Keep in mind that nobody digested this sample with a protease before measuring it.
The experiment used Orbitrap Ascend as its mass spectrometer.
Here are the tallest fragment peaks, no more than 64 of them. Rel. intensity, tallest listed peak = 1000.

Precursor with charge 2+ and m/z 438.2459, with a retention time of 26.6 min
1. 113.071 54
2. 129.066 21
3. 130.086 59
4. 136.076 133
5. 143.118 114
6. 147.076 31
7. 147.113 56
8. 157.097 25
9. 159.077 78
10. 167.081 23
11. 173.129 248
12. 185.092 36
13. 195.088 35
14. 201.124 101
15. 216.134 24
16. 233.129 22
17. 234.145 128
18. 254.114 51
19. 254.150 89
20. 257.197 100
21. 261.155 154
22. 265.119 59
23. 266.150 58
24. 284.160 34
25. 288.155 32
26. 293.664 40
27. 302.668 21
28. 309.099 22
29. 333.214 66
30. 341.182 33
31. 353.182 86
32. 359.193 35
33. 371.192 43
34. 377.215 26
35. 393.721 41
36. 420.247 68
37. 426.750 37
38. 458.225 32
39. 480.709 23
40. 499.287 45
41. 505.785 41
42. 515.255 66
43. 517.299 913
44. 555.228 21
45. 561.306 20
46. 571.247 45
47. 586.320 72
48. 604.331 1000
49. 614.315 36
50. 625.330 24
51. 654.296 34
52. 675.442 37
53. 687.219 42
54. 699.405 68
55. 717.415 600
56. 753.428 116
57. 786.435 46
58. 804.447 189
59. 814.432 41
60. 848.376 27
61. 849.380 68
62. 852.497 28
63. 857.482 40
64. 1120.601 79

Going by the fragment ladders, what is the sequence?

A precursor at m/z 438.2459 with charge 2+ means a neutral mass of 874.477 Da.

The y ladder begins at 19.018 (water plus a proton) and is read from the C-terminus:
y1 147.113: +128.095 = K
y2 234.145: +87.032 = S
y3 333.214: +99.069 = V
y4 420.247: +87.033 = S
y5 517.299: +97.052 = P
y6 604.331: +87.032 = S
y7 717.415: +113.084 = L/I
y8 804.447: +87.032 = S
From the last y ion to the whole peptide (MH+): 71.04 = A

b ladder as read from the N-terminus, with a proton (1.007) as the base:
b2 159.077: +158.070 = possibly A + S, or G + T (order not shown)
b4 359.193: +200.116 = possibly L/I + S, or T + V (order not shown)

The spectrum matches ASLSPSVSK, whose calculated mass is 874.476 Da. The steps do not tell L from I, so the letters chosen there are not shown by the ladders.

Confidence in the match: 0.99
Interpreted peaks:
- y1-NH3, 130.086
- y1, 147.113
- SP-CO internal, 157.097
- b2, 159.077
- SP-H2O internal, 167.081
- SL-CO internal, 173.129
- SP internal, 185.092
- SL internal, 201.124
- y2-H2O, 216.134
- y2, 234.145
- b3-H2O, 254.150
- PSV-H2O internal, 266.150
- PSV internal, 284.160
- SLS internal, 288.155
- y6-H2O^2, 293.664
- y6^2, 302.668
- y3, 333.214
- b4-H2O, 341.182
- b4, 359.193
- SPSV internal, 371.192
- y8-H2O^2, 393.721
- y4, 420.247
- y5-H2O, 499.287
- y5, 517.299
- y6-H2O, 586.320
- y6, 604.331
- y7-H2O, 699.405
- y7, 717.415
- y8-H2O, 786.435
- y8, 804.447